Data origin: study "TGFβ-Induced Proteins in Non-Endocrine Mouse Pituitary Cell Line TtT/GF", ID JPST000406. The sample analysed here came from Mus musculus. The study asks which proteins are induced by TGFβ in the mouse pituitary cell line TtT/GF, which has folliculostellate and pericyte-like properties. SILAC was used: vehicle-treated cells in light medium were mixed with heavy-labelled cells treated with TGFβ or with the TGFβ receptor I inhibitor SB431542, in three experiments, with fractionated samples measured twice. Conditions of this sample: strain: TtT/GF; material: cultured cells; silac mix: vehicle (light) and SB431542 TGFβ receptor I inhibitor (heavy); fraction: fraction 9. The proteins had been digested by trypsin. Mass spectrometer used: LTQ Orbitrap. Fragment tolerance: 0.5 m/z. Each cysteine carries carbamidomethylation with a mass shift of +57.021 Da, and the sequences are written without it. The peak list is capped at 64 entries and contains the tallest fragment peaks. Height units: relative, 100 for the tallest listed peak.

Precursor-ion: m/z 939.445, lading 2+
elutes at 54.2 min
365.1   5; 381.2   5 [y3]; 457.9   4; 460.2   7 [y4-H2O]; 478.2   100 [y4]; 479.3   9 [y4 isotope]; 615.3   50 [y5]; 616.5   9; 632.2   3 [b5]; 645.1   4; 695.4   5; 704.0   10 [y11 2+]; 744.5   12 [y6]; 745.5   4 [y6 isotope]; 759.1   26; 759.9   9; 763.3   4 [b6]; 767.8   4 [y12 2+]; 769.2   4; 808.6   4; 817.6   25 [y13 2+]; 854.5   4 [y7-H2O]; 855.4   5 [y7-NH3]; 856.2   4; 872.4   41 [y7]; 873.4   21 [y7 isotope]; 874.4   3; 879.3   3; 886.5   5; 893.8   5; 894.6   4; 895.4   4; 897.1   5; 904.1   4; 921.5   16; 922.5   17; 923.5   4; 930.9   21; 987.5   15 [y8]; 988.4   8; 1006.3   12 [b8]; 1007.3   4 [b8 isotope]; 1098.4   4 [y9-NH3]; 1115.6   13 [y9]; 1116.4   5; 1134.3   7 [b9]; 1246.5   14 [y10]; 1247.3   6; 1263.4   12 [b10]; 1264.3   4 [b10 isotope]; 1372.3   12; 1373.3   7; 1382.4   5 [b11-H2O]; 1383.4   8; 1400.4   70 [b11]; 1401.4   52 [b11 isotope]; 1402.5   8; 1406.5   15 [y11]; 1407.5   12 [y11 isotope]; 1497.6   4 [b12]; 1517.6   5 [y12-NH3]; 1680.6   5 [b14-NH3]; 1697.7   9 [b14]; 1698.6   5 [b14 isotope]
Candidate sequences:
1. MLVQCMQDQEHPSIR[+6.0201] (99%)
PTMs: a heavy SILAC label on R15
Theoretical neutral mass: 1876.8689 Da
Precursor neutral mass: 1876.875 Da